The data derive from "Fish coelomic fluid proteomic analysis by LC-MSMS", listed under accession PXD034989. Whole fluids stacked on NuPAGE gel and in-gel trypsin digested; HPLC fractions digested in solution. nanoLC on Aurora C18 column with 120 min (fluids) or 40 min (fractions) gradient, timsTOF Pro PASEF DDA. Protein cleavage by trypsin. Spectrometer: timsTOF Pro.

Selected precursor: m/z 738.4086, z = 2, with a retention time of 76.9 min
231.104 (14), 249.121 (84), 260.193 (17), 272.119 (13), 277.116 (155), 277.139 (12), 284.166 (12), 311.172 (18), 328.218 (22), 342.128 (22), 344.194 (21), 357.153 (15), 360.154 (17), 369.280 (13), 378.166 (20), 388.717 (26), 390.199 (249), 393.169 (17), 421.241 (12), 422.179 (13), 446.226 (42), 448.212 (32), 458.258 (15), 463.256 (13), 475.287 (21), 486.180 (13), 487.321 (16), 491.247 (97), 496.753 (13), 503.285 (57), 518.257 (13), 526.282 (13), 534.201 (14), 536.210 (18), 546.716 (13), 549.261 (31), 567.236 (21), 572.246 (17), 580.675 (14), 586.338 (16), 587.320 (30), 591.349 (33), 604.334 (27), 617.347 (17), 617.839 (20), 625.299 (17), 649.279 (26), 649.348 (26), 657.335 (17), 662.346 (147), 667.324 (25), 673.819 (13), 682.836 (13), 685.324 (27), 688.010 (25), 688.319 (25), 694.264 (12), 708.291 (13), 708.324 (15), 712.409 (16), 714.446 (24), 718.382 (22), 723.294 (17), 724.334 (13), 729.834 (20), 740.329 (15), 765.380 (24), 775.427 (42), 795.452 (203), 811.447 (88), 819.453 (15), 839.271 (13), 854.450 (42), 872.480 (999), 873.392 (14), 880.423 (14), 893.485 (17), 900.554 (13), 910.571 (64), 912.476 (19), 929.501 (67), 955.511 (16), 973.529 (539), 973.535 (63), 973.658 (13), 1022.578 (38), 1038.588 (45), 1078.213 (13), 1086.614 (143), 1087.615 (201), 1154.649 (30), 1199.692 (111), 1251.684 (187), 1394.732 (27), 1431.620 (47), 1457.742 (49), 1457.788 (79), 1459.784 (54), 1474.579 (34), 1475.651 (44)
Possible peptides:
1. FEIITPILTSGER: 0.99
PTMs: none; Formula: C67H110N16O21; Matched intensity: 51%; Cleavages seen: 8 of 12; Residues the ladder does not order: F1-E2, S10-R13
Fragment assignments:
249.121 a2
277.116 b2
390.199 b3
448.212 y4
475.287 a4
503.285 b4
549.261 y5
591.349 y11-H2O++
604.334 b5
662.346 y6
775.427 y7
872.480 y8
955.511 y9-H2O
973.529 y9
1086.614 y10
1154.649 b11-H2O
1199.692 y11